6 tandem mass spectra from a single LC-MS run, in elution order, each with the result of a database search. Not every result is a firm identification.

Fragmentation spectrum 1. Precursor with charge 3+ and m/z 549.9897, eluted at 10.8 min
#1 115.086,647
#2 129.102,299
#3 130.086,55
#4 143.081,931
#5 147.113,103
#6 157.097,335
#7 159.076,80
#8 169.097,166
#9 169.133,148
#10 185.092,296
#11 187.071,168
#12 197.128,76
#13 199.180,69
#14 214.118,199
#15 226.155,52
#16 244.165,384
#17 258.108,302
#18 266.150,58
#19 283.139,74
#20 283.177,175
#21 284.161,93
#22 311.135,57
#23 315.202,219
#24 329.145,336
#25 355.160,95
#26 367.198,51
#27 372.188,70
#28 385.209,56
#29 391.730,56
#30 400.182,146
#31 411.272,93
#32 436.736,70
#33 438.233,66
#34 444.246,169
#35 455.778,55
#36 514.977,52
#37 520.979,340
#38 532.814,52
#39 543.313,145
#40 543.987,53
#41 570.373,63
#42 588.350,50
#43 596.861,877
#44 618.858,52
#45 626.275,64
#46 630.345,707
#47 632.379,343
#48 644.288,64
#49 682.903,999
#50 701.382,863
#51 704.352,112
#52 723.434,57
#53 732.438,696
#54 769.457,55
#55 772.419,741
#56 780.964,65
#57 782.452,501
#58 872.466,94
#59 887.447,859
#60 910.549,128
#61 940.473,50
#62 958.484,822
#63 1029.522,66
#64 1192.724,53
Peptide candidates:
#1 SPVTAPGKKPDRPAVK	99%
Monoisotopic mass: 1646.9468 Da
Observed mass: 1646.947 Da
Order taken from the database: P6-K8, P10-D11, R12-V15
Peak labels:
y13^2 682.903
y11^2 596.861
y14^2 732.438
y7 782.452
y12^2 632.379
y15^3 520.979
a2 157.097
y1-H2O 129.102
b2 185.092
internal-PGK 283.177
y8 910.549
y1 147.113
b3 284.161
internal-PGKK 411.272
b5-H2O 438.233
y15^2 780.964
y5 570.373
b3-H2O 266.150
y14-H2O^2 723.434
b4 385.209
y7^2 391.730
y1-NH3 130.086
y8^2 455.778
y11 1192.724
p-H2O^3 543.987
b4-H2O 367.198
y11-NH3^2 588.350

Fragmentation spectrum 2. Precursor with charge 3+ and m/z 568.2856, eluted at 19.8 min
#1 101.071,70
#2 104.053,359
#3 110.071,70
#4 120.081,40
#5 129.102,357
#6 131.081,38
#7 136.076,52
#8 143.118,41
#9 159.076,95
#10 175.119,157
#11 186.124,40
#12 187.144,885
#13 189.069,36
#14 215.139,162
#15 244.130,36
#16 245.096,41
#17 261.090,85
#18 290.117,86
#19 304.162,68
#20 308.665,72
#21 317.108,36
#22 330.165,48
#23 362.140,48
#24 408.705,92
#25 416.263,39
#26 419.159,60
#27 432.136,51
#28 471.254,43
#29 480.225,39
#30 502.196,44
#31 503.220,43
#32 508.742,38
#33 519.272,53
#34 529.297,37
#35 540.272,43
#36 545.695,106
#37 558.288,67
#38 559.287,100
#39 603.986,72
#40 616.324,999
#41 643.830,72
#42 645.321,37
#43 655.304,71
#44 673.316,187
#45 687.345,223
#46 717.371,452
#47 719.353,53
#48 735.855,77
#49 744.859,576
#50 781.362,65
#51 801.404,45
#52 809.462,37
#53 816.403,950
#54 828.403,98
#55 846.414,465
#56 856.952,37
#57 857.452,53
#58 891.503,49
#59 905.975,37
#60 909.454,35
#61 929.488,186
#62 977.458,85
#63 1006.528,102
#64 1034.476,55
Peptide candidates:
#1 TLDSGGDKLPC[Propionamide]EQLR	75%
#2 none of these	25%
Observed mass: 1701.835 Da
Peak labels:
y6 816.403
a2 187.144
y13^2 744.859
y12^2 687.345
y7 929.488
b2 215.139
y1 175.119
y6^2 408.705
y13-H2O^2 735.855
y11^2 643.830
Q immonium 101.071
y5 719.353
b3 330.165
y14^2 801.404
y3 416.263
y8^2 529.297
internal-DK 244.130
internal-DSGG 317.108

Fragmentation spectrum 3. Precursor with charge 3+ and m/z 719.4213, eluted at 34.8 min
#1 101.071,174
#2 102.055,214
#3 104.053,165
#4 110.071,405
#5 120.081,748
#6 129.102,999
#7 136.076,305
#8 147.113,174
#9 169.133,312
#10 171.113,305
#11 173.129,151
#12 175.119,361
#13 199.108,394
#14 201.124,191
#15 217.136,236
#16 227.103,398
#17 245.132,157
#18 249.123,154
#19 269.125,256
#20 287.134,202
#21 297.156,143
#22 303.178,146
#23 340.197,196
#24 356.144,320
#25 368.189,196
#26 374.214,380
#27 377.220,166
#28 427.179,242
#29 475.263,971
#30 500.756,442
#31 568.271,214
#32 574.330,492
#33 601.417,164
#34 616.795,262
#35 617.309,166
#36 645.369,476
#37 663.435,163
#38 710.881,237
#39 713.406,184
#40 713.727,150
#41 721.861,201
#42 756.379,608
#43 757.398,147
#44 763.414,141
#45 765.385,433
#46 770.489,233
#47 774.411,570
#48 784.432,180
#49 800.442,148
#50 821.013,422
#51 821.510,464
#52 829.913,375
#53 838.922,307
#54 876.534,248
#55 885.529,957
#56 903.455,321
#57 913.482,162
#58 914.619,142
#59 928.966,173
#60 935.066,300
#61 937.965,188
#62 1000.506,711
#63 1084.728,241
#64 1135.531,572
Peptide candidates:
#1 AGGTVETVDLQGLSLLGKIRK isolated at M+1	90%
Monoisotopic mass: 2154.2372 Da
Observed mass: 2155.242 Da (M+1 peak)
Order taken from the database: A1-T4, V8-D9, L10-Q11, G12-L13, S14-L16, G17-R20
Peak labels:
y1-H2O 129.102
y16^2 885.529
y15^2 isotope 821.510
y15^2 821.013
y17^2 935.066
b4-H2O 269.125
y16-H2O^2 876.534
y10 1084.728
y14^2 770.489
E immonium 102.055
b4 287.134
b5-H2O 368.189
p-NH3^3 713.406
a2 101.071
y1 147.113
y5 601.417
y12^2 663.435
y8 914.619

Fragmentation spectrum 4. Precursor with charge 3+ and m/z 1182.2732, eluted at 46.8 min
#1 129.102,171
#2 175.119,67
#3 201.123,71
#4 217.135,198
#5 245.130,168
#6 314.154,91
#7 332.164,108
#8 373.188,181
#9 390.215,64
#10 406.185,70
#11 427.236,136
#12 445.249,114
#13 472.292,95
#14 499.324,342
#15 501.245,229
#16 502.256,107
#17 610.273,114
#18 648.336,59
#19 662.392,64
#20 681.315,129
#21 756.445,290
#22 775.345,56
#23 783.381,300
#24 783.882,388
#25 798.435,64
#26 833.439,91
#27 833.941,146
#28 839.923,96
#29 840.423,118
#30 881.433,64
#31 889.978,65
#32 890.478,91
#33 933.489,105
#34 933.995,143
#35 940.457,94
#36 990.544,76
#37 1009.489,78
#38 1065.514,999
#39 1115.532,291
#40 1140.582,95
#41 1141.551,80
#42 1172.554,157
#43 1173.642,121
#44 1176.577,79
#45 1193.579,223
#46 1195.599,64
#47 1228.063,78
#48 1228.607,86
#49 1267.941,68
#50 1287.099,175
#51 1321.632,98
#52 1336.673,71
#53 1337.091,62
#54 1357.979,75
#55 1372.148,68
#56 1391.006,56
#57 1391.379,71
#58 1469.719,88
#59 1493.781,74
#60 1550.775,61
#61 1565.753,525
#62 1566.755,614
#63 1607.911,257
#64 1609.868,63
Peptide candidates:
#1 LSPFGGPGAEQ[Deamidated]VNKIVAAELPFQQPSSLAGFAGCR	45%
#2 LSPFGGPGAEQVN[Deamidated]KIVAAELPFQQPSSLAGFAGCR	30%
#3 none of these	25%
Observed mass: 3543.798 Da
Peak labels (top candidate):
y11 1065.514
y15 isotope 1566.755
y15 1565.753
y15^2 isotope 783.882
y15^2 783.381
internal-PFQQ 501.245
y12 1193.579
internal-PFQ 373.188
b17^2 833.941
b19^2 933.995
b4-H2O 427.236
y7 681.315
y16^2 isotope 840.423
b4 445.249
y6 610.273
y13 1321.632
y16^2 839.923
b12 1141.551
p-NH3^3 1176.577
b20^2 990.544
y29^2 1493.781
b2 201.123
y4 406.185
y1 175.119
y9 881.433
b16^2 798.435
y31^2 1550.775

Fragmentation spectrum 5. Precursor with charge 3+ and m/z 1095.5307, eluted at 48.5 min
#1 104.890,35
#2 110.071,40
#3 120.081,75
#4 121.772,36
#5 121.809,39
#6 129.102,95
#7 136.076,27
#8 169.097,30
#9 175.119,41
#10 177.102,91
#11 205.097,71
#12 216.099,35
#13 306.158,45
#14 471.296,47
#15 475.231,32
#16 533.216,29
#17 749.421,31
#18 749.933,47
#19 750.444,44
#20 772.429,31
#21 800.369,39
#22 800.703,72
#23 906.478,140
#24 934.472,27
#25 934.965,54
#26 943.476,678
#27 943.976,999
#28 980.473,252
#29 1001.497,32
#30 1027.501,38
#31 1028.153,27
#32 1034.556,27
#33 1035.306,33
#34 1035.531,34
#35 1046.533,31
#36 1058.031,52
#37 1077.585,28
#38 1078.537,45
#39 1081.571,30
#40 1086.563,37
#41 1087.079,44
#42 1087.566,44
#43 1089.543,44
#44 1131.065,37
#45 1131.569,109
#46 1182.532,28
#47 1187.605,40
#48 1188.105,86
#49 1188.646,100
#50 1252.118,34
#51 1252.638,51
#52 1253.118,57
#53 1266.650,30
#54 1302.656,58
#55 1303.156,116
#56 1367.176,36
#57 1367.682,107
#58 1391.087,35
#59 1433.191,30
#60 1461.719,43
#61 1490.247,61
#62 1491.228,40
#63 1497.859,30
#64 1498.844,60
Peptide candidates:
#1 GFTGGMETELFLDPRLSHLSDPFLMGEMR isolated at M+1	90%
Monoisotopic mass: 3282.5512 Da
Observed mass: 3283.570 Da (M+1 peak)
Order taken from the database: G1-F2, T3-M6, F11-D13, P14-L19, S20-D21, P22-E27
Peak labels:
y16^2 isotope 943.976
y16^2 943.476
y8 980.473
y22^2 isotope 1303.156
y19^2 isotope 1131.569
y23^2 isotope 1367.682
a2 177.102
y20^2 isotope 1188.105
F immonium 120.081
b2 205.097
y22^2 1302.656
y16-NH3^2 934.965
y2 306.158
y1 175.119
H immonium 110.071
y20^2 1187.605
y19^2 1131.065
y23^2 1367.176
internal-TGG 216.099
y21^2 1252.118
b6-H2O 533.216
y10 1182.532
y16-H2O^2 934.472

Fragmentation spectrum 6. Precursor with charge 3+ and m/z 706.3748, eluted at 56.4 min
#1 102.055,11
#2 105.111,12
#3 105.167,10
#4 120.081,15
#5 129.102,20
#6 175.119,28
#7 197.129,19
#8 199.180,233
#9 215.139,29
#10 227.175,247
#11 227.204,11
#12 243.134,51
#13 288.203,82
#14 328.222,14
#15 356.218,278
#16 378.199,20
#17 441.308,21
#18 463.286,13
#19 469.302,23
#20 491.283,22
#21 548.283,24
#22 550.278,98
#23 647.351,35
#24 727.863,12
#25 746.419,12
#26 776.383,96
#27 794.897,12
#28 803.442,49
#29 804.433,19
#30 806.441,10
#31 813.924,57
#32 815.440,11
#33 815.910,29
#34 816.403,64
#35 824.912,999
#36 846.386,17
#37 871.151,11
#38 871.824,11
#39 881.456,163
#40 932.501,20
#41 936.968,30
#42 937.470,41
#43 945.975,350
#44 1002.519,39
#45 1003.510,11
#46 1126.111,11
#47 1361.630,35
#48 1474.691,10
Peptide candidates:
#1 LLEIPPAMNALEGVVMELR and a sodium ion in place of a proton (+21.982 Da), position not fixed by the fragments	90%
Observed mass: 2116.103 Da
Peak labels:
y15^2 824.912
y17^2 945.975
b3 356.218
b2 227.175
a2 199.180
y16^2 881.456
y14^2 776.383
y2 288.203
y15-NH3^2 816.403
internal-LE 243.134
y7 803.442
y17-NH3^2 937.470
y18^2 1002.519
y5 647.351
y17-H2O^2 936.968
internal-LE-CO 215.139
y15-H2O^2 815.910
y1 175.119
y4 548.283
b4 469.302
a4 441.308
a3 328.222
y13^2 727.863
y6 746.419
E immonium 102.055

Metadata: Organism: Akkermansia muciniphila ATCC BAA-835. Sample conditions: strain: MucT (ATCC BAA-835); material: cells; medium: basal medium; treatment: vehicle control; time: 21 h. The proteins underwent trypsin digestion. Acquired on Orbitrap Exploris 480 with HCD.